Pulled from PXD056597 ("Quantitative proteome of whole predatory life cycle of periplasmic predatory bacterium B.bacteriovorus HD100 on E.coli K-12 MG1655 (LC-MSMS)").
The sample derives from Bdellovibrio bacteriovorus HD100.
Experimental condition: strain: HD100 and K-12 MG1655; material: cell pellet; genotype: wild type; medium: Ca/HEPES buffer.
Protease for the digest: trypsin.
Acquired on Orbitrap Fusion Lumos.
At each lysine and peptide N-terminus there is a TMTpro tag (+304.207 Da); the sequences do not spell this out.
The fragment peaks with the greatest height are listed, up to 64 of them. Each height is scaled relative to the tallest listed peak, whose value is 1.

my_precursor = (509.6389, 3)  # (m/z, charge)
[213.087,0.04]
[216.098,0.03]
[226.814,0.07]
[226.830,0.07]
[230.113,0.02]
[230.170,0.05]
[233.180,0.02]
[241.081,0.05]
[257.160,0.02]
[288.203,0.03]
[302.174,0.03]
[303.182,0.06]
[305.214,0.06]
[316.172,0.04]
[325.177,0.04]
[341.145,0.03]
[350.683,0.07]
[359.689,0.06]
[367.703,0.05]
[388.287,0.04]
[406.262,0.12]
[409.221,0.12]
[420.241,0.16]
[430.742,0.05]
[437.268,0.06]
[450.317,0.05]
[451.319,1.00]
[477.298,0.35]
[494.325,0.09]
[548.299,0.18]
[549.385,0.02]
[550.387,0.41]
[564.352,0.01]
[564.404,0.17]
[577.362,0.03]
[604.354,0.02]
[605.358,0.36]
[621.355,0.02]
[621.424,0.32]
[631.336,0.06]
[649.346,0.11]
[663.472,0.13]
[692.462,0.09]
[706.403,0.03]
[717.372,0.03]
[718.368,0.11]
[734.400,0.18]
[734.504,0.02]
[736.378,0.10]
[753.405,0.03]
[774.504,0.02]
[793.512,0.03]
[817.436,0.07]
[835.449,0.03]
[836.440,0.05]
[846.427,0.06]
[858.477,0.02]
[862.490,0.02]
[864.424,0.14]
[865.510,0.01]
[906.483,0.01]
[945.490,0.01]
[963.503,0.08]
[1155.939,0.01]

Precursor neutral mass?
Neutral mass = 3 × (m/z − 1.00728) = 1525.895 Da.

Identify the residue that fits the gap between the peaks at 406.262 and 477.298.
Observed difference: 71.036. Matching residue: alanine (A). Residue mass: 71.037.

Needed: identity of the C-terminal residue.
The residue is lysine (K).

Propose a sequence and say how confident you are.
  TAQETAGLK (very high, 99%)

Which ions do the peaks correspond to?
* 230.113 = internal TAG
* 305.214 = whole tag
* 406.262 = b1+
* 451.319 = y1+
* 477.298 = b2+
* 564.404 = y2+
* 577.362 = a3+
* 605.358 = b3+
* 621.424 = y3+
* 692.462 = y4+
* 706.403 = a4+
* 717.372 = b4-NH3+
* 734.400 = b4+
* 793.512 = y5+
* 817.436 = b5-H2O+
* 835.449 = b5+
* 906.483 = b6+
* 945.490 = b7-H2O+
* 963.503 = b7+

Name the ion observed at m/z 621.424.
The peak at m/z 621.424 is the ion y3+, which here means the last 3 residues (GLK), charge 1+.